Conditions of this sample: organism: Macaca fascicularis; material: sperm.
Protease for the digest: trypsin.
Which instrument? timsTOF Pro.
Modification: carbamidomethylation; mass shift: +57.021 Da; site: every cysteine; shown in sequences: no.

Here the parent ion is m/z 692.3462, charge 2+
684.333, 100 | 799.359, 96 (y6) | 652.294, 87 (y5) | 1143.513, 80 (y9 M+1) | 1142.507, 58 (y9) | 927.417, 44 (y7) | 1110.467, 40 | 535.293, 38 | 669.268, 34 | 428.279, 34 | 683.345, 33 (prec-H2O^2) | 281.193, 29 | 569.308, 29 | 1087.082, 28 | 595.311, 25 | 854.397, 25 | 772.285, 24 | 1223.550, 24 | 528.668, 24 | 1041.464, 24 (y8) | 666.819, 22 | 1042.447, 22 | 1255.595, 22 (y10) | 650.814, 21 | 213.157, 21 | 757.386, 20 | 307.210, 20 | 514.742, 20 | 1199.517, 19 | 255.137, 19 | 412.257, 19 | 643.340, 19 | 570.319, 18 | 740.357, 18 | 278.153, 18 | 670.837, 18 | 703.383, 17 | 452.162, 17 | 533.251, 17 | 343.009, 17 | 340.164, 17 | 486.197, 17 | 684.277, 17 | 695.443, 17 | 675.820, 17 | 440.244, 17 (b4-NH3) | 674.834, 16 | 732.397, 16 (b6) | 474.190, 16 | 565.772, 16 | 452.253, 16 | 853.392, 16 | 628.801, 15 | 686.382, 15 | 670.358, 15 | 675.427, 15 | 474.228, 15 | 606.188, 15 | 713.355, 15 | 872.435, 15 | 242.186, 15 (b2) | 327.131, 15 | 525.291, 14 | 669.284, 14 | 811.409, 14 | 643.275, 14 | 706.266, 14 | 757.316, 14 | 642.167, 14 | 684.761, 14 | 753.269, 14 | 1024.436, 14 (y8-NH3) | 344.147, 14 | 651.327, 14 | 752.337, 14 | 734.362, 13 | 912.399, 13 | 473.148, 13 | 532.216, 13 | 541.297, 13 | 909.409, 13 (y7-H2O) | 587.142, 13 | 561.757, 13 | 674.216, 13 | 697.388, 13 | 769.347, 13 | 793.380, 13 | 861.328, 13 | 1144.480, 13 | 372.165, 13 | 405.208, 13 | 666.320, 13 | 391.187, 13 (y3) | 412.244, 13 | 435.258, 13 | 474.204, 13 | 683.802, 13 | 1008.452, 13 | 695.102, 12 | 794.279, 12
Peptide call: KLTNQFNFSER
Est. probability: 0.99
Elemental formula: C61H94N18O19
Calculated monoisotopic mass: 1382.6943 Da
Mass error: -11.9 ppm
Share of listed intensity explained: 25%
Observed mass: 1382.678 Da
Residues whose order the peaks leave open: N7-F8, S9-R11